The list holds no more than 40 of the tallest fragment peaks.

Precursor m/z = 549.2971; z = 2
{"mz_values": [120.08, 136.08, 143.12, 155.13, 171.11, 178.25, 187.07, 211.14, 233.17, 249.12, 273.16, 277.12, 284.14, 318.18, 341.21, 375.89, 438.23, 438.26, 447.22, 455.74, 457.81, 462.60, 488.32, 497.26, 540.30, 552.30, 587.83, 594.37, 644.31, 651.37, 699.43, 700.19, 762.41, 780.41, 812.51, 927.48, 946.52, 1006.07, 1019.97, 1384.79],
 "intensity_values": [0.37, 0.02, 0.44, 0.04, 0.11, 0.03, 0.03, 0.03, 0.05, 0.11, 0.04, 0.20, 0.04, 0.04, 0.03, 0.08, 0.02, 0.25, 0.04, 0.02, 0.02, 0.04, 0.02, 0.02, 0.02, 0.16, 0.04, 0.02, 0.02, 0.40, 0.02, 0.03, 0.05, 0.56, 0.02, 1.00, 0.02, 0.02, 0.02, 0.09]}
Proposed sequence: GLFEVNPWK(+8) (confidence 99%)
Calculated monoisotopic mass: 1096.5797 Da
Matched intensity: 83%
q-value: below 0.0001
Source protein: Adipocyte plasma membrane-associated protein (APMAP, Q9HDC9)
Position in protein: 171-179
Species: Homo sapiens
Order not fixed by the main ion series: G1-L2
Peak identities: 927.48 is y7+, 780.41 is y6+, 143.12 is a2+, 651.37 is y5+, 120.08 is imm F, 438.26 is y3+, 277.12 is internal-FE, 552.30 is y4+, 249.12 is internal-FE-CO, 171.11 is b2+, 762.41 is y6-H2O+, 318.18 is b3+, 155.13 is y1+, 447.22 is b4+, 341.21 is y2+, 540.30 is p-H2O++

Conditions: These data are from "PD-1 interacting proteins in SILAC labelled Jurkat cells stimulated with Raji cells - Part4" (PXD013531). Taxon: Homo sapiens. Jurkat-PD-1-OST cells mixed with SILAC heavy (Lys8/Arg10) Raji cells plus SEE, lysed in n-dodecyl-β-maltoside, Strep-Tactin affinity purification, trypsin digestion; Orbitrap Fusion Lumos HCD data-dependent acquisition. Conditions of this sample: strain: Jurkat T cells with heavy-labelled Raji B cells; material: PD-1-OST affinity-purified complexes from cell lysate; extract: Strep-Tactin affinity purification. Cleavage enzyme: trypsin. MS/MS acquired on Orbitrap Fusion Lumos. Processing: isotope clusters collapsed and converted to charge 1; other peaks left as measured.